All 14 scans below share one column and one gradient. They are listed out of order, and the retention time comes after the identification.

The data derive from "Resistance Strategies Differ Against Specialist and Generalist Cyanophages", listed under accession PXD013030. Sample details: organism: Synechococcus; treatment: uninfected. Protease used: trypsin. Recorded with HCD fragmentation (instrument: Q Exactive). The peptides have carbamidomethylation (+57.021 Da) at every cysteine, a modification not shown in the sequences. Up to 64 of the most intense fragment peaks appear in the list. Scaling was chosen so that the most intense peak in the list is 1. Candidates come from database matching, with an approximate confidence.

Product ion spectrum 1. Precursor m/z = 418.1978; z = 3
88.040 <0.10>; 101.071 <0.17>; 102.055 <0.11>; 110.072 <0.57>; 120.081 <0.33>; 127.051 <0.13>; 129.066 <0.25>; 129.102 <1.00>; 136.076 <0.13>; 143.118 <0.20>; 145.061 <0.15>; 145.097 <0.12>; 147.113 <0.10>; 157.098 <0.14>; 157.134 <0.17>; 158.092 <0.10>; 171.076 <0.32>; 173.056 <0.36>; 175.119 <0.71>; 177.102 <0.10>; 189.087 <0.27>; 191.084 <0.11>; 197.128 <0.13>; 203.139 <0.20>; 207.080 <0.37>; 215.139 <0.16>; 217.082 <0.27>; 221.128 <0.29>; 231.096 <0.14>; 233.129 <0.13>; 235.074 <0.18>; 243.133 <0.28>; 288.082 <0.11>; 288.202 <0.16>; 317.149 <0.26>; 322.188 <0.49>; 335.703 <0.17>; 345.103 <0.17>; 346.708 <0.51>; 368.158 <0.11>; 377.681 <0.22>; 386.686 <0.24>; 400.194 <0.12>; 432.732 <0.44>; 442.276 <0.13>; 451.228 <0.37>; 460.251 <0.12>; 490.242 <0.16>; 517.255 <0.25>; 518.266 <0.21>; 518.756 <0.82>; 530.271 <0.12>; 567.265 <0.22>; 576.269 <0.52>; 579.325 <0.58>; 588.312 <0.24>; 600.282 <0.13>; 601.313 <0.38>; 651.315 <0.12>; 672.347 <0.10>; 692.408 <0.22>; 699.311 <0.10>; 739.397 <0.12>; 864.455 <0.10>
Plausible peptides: {"TDGDGDIKEFR": 0.99}
Assigned peaks:
518.756: y9++
175.119: y1+
579.325: y4+
576.269: y10++
346.708: y5++
322.188: y2+
432.732: y7++
451.228: y3+
120.081: F immonium
189.087: a2+
217.082: b2+
692.408: y5+
567.265: y10-H2O++
345.103: internal DGDG
490.242: y8++
102.055: E immonium
288.082: internal DGD
864.455: y7+
158.092: y1-NH3+
88.040: D immonium
RT: 70.0 min

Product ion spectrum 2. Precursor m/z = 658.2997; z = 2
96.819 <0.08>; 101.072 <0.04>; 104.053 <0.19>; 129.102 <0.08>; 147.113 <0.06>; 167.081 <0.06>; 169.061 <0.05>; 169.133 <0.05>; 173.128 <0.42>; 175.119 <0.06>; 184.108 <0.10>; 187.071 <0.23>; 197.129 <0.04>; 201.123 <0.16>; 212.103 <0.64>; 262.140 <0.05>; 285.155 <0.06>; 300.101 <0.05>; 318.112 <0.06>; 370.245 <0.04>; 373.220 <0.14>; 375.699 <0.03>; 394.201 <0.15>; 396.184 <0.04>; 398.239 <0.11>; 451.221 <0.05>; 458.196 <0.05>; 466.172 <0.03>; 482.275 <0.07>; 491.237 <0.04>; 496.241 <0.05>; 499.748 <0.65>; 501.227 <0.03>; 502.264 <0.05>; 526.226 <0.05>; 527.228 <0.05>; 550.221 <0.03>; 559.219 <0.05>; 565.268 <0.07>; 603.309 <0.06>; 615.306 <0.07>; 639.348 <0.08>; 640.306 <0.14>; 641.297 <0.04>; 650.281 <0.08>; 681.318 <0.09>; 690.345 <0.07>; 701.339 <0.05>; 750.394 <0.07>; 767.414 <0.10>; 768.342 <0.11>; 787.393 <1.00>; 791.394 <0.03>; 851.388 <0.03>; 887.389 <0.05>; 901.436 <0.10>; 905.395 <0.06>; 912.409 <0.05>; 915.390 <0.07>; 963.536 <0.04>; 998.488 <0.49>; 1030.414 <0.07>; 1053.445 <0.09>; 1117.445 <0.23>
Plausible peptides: {"EGMPNPSTEPTR": 0.99}
Assigned peaks:
787.393: y7+
499.748: y9++
212.103: internal PN
998.488: y9+
187.071: b2+
104.053: M immonium
394.201: y7++
373.220: y3+
184.108: internal PN-CO
901.436: y8+
690.345: y6+
565.268: y10++
175.119: y1+
603.309: y5+
318.112: b3+
502.264: y4+
451.221: y8++
169.061: b2-H2O+
300.101: b3-H2O+
491.237: y9-NH3++
Looks chimeric with: SLSDM(+15.99)SGQSFDK, charge 2, m/z 659.28; its peaks: y1+ 147.113, b2+ 201.123, y2+ 262.140, y4+ 496.241, b5+ 550.221, y6+ 681.318, y8+ 915.390, y9+ 1030.414, y10+ 1117.445
RT: 68.7 min

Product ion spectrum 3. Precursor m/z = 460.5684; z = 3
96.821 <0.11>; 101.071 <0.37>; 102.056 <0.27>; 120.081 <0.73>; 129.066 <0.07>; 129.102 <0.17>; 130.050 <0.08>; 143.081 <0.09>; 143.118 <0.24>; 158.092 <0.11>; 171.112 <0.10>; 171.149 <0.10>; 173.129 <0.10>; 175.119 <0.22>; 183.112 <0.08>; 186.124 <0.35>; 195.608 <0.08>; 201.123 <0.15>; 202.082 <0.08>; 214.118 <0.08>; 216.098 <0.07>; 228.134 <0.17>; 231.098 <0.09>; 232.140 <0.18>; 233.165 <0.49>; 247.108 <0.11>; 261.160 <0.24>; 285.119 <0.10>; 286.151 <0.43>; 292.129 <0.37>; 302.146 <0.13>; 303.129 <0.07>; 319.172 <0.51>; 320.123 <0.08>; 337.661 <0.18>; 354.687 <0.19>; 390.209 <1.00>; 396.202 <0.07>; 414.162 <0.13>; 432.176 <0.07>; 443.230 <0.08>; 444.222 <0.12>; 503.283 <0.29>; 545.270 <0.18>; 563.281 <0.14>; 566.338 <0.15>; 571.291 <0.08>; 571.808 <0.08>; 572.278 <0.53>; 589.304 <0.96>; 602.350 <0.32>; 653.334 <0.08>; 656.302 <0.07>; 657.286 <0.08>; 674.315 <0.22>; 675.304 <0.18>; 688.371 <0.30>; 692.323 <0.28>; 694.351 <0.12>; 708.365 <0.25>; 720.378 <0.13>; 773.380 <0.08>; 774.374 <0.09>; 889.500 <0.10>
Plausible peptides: {"FLSNTEVQAASGR": 0.99}
Assigned peaks:
390.209: y4+
589.304: y6+
120.081: F immonium
572.278: y6-NH3+
319.172: y3+
233.165: a2+
286.151: y6-H2O++
101.071: Q immonium
688.371: y7+
692.323: b6+
102.056: E immonium
261.160: b2+
175.119: y1+
674.315: b6-H2O+
232.140: y2+
675.304: b6-NH3+
545.270: b5-H2O+
228.134: internal VQ
201.123: internal LS
563.281: b5+
302.146: y3-NH3+
444.222: b4-H2O+
158.092: y1-NH3+
285.119: internal SNT-H2O
173.129: internal LS-CO
231.098: internal TE
143.081: internal AA
195.608: y4++
183.112: internal LS-H2O
571.291: y6-H2O+
202.082: internal SN
773.380: b7-H2O+
303.129: internal SNT
216.098: internal NT
RT: 93.7 min

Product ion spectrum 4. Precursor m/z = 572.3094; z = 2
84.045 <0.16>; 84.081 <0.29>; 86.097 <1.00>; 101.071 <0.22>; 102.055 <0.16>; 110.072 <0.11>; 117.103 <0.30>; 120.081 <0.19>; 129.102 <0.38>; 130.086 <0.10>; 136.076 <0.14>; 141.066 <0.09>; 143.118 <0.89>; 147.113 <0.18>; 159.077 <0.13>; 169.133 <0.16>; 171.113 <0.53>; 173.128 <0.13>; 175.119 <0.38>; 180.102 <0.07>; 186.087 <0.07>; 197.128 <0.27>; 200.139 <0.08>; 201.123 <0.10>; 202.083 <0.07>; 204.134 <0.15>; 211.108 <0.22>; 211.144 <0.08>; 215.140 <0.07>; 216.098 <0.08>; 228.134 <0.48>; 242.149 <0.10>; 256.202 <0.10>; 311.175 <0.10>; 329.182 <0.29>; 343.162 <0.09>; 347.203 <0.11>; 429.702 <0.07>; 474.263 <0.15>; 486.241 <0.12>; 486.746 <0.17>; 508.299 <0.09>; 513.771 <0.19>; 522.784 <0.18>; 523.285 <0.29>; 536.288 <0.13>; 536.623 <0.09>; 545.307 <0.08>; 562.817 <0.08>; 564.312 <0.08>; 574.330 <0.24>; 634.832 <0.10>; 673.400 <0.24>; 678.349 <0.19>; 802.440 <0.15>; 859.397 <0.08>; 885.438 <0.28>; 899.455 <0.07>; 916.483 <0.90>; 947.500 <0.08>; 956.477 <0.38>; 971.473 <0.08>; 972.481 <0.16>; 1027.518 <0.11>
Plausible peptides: {"VQNEVNLATR": 0.99}
Assigned peaks:
86.097: L/I immonium
916.483: y8+
228.134: b2+
175.119: y1+
673.400: y6+
574.330: y5+
101.071: Q immonium
211.108: b2-NH3+
513.771: y9-H2O++
102.055: E immonium
84.045: E-H2O immonium
802.440: y7+
347.203: y3+
1027.518: y9-NH3+
343.162: internal NEV
200.139: a2+
899.455: y8-NH3+
RT: 70.8 min

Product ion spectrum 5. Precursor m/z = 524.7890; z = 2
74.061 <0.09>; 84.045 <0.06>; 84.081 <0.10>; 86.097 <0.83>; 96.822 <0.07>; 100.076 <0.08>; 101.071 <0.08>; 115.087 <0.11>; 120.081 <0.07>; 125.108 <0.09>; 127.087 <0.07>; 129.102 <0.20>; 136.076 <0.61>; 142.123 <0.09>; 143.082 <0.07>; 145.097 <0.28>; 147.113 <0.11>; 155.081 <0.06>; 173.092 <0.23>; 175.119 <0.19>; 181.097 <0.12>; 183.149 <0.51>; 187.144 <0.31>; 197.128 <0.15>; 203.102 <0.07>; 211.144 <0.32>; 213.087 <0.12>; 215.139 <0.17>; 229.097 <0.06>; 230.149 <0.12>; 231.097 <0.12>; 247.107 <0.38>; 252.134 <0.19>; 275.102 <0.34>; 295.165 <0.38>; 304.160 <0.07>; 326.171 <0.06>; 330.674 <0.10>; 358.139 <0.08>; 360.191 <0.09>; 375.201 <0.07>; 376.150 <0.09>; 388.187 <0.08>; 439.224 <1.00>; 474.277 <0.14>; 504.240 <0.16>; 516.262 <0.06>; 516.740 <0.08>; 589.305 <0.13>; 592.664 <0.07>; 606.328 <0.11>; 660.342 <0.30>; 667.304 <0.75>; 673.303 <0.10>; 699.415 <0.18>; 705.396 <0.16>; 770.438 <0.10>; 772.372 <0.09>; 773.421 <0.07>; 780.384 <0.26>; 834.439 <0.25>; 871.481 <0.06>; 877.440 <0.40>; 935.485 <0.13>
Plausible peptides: {"LTEVM(+15.99)QALK": 0.99}
Assigned peaks:
86.097: L/I immonium
187.144: a2+
834.439: y7+
129.102: y1-H2O+
215.139: b2+
705.396: y6+
197.128: b2-H2O+
935.485: y8+
589.305: y5-NH3+
230.149: y4++
606.328: y5+
147.113: y1+
84.081: K-NH3 immonium
770.438: y7-CH4SO+
74.061: T immonium
376.150: internal EVM(+15.99)
101.071: Q immonium
84.045: E-H2O immonium
326.171: b3-H2O+
Looks chimeric with: ATPLYEAER, charge 2, m/z 525.27; its peaks: b2+ 173.092, y1+ 175.119, y2+ 304.160, y3+ 375.201, y4+ 504.240, y5+ 667.304, y6+ 780.384, y7+ 877.440
RT: 73.9 min

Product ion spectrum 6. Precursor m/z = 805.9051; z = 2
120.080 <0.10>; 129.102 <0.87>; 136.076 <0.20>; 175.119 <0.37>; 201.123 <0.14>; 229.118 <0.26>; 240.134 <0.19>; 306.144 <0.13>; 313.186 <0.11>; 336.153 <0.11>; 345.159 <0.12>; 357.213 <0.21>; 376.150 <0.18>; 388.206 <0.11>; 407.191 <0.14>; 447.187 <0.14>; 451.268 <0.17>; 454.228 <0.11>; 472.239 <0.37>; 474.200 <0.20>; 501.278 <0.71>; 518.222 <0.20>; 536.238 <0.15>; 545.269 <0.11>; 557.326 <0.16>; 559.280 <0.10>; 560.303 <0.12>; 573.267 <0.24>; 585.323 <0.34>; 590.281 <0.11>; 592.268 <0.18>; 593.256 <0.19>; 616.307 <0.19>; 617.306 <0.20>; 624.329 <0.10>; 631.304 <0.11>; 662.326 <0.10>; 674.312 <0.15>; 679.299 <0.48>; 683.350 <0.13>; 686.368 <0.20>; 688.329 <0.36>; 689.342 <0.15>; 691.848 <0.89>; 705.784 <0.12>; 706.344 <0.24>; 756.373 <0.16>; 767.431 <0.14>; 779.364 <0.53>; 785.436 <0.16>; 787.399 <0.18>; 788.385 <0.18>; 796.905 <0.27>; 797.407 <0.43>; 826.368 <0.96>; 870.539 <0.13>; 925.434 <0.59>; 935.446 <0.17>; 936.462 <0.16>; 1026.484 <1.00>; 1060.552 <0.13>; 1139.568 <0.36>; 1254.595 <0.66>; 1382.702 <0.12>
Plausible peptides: {"VEKDLTVFSSNSER": 0.99}
Assigned peaks:
1026.484: y9+
826.368: y7+
691.848: y12++
1254.595: y11+
925.434: y8+
679.299: y6+
797.407: parent-H2O++ 13C
175.119: y1+
472.239: b4+
1139.568: y10+
585.323: b5+
796.905: parent-H2O++
229.118: b2+
357.213: b3+
686.368: b6+
592.268: y5+
756.373: y13++
557.326: a5+
785.436: b7+
767.431: b7-H2O+
201.123: a2+
1382.702: y12+
454.228: b4-H2O+
120.080: F immonium
RT: 96.5 min

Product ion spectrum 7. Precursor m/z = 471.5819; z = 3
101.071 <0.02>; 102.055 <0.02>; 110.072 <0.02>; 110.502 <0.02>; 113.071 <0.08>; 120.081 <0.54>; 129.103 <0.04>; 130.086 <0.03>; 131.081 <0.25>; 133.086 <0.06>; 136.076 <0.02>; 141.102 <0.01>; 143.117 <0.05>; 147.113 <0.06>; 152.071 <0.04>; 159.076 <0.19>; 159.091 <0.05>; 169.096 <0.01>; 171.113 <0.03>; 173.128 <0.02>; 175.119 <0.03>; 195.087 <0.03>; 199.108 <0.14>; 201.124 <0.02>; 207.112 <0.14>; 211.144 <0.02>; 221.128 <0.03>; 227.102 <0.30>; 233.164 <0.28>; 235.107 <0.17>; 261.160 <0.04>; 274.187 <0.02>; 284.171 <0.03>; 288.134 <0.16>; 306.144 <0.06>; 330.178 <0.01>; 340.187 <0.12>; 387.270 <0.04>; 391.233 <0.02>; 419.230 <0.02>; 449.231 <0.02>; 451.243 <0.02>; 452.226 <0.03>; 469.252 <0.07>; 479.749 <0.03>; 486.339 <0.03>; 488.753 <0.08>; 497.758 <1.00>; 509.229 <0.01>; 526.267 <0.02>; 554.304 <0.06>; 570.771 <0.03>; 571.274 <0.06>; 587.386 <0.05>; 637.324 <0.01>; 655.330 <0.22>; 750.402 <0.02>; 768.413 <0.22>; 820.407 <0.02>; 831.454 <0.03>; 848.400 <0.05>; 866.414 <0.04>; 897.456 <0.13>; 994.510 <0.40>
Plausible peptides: {"ASFIPEIWQGHK": 0.99}
Assigned peaks:
497.758: y8++
120.081: F immonium
994.510: y8+
227.102: internal PE
233.164: internal FI-CO
131.081: a2+
655.330: y5+
768.413: y6+
159.076: b2+
235.107: internal SF
288.134: b3-H2O+
199.108: internal PE-CO
207.112: internal SF-CO
897.456: y7+
340.187: internal IPE
488.753: y8-H2O++
469.252: y4+
554.304: y9++
147.113: y1+
306.144: b3+
159.091: W immonium
129.103: y1-H2O+
261.160: internal FI
130.086: y1-NH3+
284.171: y2+
452.226: y4-NH3+
195.087: internal GH
101.071: Q immonium
449.231: y7++
211.144: internal IP
451.243: y4-H2O+
110.072: H immonium
391.233: a4+
419.230: b4+
102.055: E immonium
526.267: internal PEIW
RT: 161.7 min

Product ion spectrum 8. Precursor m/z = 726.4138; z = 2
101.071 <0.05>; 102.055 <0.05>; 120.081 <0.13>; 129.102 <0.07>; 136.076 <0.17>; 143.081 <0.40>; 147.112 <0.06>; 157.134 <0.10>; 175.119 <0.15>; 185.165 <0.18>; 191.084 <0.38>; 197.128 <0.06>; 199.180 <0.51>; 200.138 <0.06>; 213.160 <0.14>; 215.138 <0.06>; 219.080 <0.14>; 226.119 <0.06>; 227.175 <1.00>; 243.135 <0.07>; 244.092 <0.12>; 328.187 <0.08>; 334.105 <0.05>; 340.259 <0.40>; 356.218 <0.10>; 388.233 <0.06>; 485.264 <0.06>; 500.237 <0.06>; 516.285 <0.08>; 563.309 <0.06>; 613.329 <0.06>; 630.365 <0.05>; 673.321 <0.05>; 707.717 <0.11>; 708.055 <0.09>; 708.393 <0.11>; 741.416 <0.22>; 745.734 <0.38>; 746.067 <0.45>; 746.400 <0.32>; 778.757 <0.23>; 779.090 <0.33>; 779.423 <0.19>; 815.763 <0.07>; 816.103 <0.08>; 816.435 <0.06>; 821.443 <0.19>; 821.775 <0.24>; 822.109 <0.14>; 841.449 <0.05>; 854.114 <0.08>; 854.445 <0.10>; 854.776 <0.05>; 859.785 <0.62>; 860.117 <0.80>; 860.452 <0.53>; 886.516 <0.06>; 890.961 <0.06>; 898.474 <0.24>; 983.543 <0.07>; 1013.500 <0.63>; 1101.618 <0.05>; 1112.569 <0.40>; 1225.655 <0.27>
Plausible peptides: {"ILLVDGDPLGAVNR": 0.99}
Assigned peaks:
227.175: b2+
1013.500: y10+
199.180: a2+
340.259: b3+
1112.569: y11+
1225.655: y12+
898.474: y9+
175.119: y1+
708.393: b7-H2O+
328.187: internal LVD
516.285: y5+
388.233: y3+
613.329: y12++
841.449: y8+
RT: 171.5 min

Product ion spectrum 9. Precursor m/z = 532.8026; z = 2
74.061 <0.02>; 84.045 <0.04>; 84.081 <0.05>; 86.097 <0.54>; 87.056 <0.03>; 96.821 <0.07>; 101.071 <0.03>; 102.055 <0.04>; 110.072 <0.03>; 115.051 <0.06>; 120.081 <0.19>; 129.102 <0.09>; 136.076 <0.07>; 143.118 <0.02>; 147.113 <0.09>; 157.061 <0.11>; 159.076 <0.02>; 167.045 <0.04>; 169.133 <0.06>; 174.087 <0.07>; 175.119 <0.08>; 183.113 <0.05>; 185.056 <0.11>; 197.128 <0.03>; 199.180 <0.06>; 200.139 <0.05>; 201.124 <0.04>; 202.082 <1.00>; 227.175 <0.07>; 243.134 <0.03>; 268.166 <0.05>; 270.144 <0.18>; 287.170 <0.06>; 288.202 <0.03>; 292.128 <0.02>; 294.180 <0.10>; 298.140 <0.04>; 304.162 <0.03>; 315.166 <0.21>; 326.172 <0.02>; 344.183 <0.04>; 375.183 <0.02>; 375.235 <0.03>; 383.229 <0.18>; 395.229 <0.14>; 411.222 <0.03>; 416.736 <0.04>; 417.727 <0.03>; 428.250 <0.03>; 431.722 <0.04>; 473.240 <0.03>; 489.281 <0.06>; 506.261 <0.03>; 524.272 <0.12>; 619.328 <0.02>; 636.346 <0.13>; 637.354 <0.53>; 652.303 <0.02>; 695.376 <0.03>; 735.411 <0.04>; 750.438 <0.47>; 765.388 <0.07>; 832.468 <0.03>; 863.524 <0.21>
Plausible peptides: {"SNIILETFK": 0.99}
Assigned peaks:
202.082: b2+
86.097: L/I immonium
637.354: y5+
750.438: y6+
315.166: b3+
863.524: y7+
120.081: F immonium
395.229: y3+
524.272: y4+
185.056: b2-NH3+
294.180: y2+
147.113: y1+
129.102: y1-H2O+
174.087: a2+
227.175: internal II
199.180: internal II-CO
489.281: y8++
287.170: a3+
84.081: K-NH3 immonium
344.183: internal LET
84.045: E-H2O immonium
102.055: E immonium
298.140: b3-NH3+
506.261: y4-H2O+
243.134: internal LE
87.056: N immonium
428.250: b4+
411.222: b4-NH3+
74.061: T immonium
326.172: internal LET-H2O
RT: 155.3 min

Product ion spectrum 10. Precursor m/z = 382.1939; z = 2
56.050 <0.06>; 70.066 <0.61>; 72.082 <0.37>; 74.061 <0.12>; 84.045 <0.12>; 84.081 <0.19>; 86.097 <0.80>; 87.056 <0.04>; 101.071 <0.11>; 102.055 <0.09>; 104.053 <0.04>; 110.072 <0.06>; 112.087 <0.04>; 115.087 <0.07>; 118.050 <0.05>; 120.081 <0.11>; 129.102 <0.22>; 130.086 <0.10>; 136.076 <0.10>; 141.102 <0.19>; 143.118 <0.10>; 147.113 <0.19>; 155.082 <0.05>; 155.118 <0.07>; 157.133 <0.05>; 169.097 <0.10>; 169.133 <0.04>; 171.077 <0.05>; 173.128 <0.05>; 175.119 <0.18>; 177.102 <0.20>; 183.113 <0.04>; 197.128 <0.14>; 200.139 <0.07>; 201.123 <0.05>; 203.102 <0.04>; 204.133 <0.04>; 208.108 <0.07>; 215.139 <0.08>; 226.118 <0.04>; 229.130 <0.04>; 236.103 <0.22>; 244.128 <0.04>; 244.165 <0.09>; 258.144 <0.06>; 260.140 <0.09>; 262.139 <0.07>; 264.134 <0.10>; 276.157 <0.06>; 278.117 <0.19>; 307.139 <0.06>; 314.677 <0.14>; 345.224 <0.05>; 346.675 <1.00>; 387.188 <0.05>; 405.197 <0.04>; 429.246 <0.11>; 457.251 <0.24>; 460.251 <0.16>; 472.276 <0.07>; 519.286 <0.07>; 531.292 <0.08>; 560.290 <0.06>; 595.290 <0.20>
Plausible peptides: {"APGFM(+15.99)PK": 0.99}
Assigned peaks:
346.675: y6++
70.066: P immonium
129.102: y1-H2O+
595.290: y5+
147.113: y1+
84.081: K-NH3 immonium
141.102: a2+
314.677: y6-CH4SO++
120.081: F immonium
130.086: y1-NH3+
169.097: b2+
244.165: y2+
531.292: y5-CH4SO+
208.108: b3-H2O+
104.053: M immonium
226.118: b3+
RT: 54.5 min

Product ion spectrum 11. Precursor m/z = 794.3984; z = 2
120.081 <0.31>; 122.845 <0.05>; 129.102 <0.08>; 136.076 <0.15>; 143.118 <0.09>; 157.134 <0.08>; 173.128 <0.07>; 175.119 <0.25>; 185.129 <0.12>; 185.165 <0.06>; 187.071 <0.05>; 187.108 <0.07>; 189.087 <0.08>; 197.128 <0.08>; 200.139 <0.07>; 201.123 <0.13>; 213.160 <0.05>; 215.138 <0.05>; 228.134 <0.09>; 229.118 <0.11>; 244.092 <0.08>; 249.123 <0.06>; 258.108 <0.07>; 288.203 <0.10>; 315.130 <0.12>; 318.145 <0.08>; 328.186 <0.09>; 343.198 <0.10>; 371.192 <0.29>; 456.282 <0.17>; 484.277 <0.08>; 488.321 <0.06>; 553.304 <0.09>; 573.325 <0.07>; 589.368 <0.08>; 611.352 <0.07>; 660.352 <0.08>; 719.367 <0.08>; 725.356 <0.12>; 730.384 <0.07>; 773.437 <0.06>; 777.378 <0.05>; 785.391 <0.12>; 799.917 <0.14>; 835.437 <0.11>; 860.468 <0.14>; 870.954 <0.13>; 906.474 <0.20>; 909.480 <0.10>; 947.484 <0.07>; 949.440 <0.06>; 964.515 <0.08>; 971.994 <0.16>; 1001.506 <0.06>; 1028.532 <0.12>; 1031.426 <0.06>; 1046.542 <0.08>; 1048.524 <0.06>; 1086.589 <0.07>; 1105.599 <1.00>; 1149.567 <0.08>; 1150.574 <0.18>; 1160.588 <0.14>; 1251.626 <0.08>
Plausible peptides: {"QDAINWSLSGPMLR": 0.99}
Assigned peaks:
175.119: y1+
860.468: y8+
1160.588: y10+
785.391: parent-H2O++
315.130: b3+
1028.532: y9-H2O+
288.203: y2+
660.352: y6+
1046.542: y9+
244.092: b2+
730.384: y13++
573.325: y5+
773.437: y7+
RT: 185.0 min

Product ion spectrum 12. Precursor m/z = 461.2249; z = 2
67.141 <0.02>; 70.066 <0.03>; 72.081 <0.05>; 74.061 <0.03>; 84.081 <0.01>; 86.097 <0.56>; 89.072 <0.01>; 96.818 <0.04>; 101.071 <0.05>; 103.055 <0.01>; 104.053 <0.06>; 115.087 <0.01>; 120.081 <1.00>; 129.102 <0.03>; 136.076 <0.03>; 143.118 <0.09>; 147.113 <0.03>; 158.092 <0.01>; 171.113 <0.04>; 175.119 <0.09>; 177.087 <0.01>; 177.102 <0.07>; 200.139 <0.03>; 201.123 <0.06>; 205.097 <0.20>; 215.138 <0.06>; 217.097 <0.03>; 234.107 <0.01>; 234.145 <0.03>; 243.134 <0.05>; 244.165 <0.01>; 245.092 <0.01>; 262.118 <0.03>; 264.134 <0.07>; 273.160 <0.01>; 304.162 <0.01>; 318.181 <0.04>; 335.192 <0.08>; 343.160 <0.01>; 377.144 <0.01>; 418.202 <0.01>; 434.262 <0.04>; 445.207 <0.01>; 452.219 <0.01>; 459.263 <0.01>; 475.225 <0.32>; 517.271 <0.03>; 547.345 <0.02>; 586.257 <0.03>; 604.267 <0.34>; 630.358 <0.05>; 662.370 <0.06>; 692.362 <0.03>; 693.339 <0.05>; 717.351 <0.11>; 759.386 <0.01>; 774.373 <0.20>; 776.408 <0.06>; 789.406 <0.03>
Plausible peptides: {"FGLEGNER": 0.99}
Assigned peaks:
120.081: F immonium
86.097: L/I immonium
604.267: y5+
475.225: y4+
774.373: y7+
205.097: b2+
717.351: y6+
175.119: y1+
143.118: internal GL-CO
177.102: a2+
215.138: internal LE-CO
243.134: internal LE
318.181: b3+
171.113: internal GL
586.257: y5-H2O+
418.202: y3+
304.162: y2+
452.219: parent-H2O++
158.092: y1-NH3+
RT: 72.5 min

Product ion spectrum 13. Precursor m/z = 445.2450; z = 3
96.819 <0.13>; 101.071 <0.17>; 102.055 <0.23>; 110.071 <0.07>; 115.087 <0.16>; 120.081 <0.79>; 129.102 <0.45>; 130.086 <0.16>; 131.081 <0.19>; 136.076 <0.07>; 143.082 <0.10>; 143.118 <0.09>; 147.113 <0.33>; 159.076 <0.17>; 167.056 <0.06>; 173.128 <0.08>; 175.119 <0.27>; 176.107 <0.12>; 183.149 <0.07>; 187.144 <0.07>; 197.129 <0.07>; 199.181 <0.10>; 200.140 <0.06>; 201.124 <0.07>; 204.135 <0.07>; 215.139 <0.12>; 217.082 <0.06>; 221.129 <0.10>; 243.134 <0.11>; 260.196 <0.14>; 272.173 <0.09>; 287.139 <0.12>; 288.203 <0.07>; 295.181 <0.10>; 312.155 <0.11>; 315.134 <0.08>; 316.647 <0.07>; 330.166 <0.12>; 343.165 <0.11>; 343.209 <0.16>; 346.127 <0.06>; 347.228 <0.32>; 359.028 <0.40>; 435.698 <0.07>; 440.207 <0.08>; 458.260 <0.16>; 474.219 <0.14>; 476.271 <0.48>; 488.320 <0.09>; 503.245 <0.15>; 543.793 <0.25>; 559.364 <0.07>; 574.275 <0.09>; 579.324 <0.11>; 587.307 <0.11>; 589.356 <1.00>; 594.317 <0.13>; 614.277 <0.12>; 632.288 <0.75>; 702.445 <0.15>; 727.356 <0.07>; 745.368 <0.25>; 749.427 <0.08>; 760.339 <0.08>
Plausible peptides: {"SAKTDEILESLK": 0.99}
Assigned peaks:
589.356: y5+
632.288: b6+
476.271: y4+
129.102: y1-H2O+
147.113: y1+
347.228: y3+
745.368: b7+
102.055: E immonium
131.081: a2+
159.076: b2+
343.209: y6-NH3++
130.086: y1-NH3+
458.260: y4-H2O+
702.445: y6+
503.245: b5+
474.219: internal KTDE
260.196: y2+
594.317: b11++
330.166: internal LES
215.139: internal EI-CO
614.277: b6-H2O+
312.155: internal LES-H2O
579.324: y10-H2O++
243.134: internal EI
295.181: y5++
173.128: internal SL-CO
727.356: b7-H2O+
316.647: b6++
201.124: internal SL
200.140: internal AK
217.082: internal TD
346.127: internal TDE
RT: 128.4 min

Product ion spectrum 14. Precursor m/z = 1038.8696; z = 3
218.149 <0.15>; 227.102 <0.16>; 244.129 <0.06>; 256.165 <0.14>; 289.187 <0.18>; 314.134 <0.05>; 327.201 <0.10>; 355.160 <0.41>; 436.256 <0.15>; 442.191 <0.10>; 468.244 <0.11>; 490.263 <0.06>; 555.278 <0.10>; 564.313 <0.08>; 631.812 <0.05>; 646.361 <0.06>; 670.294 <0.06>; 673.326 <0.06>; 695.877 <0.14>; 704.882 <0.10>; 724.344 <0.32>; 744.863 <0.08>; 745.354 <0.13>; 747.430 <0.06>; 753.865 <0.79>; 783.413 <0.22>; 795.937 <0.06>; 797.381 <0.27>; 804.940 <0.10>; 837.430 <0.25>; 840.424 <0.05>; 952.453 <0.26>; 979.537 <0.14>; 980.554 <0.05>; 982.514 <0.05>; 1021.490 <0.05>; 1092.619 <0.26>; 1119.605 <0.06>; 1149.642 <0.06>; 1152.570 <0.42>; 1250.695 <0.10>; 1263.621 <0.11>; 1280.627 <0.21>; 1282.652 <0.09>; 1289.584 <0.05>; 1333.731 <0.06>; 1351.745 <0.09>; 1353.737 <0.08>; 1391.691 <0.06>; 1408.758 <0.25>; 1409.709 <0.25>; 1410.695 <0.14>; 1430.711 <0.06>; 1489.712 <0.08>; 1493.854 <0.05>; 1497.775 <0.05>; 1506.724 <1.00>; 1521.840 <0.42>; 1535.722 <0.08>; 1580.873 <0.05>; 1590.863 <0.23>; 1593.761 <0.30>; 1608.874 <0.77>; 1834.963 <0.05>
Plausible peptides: {"AAIAYGVHPVIGTTGLSPEQLSDLCQFAAK": 0.99}
Assigned peaks:
1506.724: y13+
753.865: y13++
1608.874: b17+
1521.840: b16+
1152.570: y10+
355.160: internal PEQ
724.344: y6+
1593.761: y14+
797.381: y14++
952.453: y8+
1092.619: b11+
1408.758: b15+
837.430: y7+
1590.863: b17-H2O+
783.413: b8+
1280.627: y11+
289.187: y3+
227.102: internal PE
218.149: y2+
436.256: y4+
695.877: b15-H2O++
256.165: b3+
979.537: b10+
745.354: y13-NH3++
468.244: internal PEQL
555.278: internal PEQLS
327.201: b4+
704.882: b15++
1250.695: b13+
804.940: b17++
442.191: internal SPEQ
1351.745: b14+
564.313: y5+
744.863: y13-H2O++
646.361: b7+
1149.642: b12+
490.263: b5+
1333.731: b14-H2O+
795.937: b17-H2O++
314.134: internal SPE
1580.873: a17+
631.812: y11-H2O++
1493.854: a16+
1834.963: b19+
RT: 208.0 min